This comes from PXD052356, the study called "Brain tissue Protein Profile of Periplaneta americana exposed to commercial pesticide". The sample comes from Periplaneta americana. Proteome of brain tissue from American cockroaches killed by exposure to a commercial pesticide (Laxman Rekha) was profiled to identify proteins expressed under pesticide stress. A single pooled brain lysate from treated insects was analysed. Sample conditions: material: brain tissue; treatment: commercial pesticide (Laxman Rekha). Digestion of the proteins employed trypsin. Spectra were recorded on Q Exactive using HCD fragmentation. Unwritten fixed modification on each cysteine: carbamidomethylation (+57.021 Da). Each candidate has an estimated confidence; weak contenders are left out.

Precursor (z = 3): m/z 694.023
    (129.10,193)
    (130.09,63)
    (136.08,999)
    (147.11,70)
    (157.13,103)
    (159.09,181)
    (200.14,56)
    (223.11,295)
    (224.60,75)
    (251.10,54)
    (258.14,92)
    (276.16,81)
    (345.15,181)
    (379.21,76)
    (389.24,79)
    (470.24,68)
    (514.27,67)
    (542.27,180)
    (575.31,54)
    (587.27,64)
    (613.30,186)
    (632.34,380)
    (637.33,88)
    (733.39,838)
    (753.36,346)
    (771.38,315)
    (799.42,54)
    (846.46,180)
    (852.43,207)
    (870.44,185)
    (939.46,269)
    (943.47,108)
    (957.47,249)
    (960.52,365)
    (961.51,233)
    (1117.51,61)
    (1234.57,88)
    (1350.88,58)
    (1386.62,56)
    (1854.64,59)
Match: AIGHYAGTVSYNITGWLEK, confident, 99%
Calculated mass: 2079.0425 Da | Share of listed intensity explained: 89% | Cleavages seen: 14 of 18 | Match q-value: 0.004 | Protein's organism: Periplaneta americana | Precursor neutral mass: 2079.047 Da | Order not fixed by the main ion series: A1-H4, G7-T8
Fragment ions:
129.10  y1-H2O
130.09  y1-NH3
136.08  imm Y
147.11  y1
157.13  a2
159.09  imm W
223.11  SY-CO internal
251.10  SY internal
258.14  y2-H2O
276.16  y2
345.15  TGW internal
379.21  b4
389.24  y3
470.24  b10-H2O++
514.27  a5
542.27  b5
575.31  y4
613.30  b6
632.34  y5
733.39  y6
753.36  b15++
771.38  b8
846.46  y7
852.43  b9-H2O
870.44  b9
939.46  b10-H2O
943.47  y8-NH3
957.47  b10
960.52  y8
1234.57  b12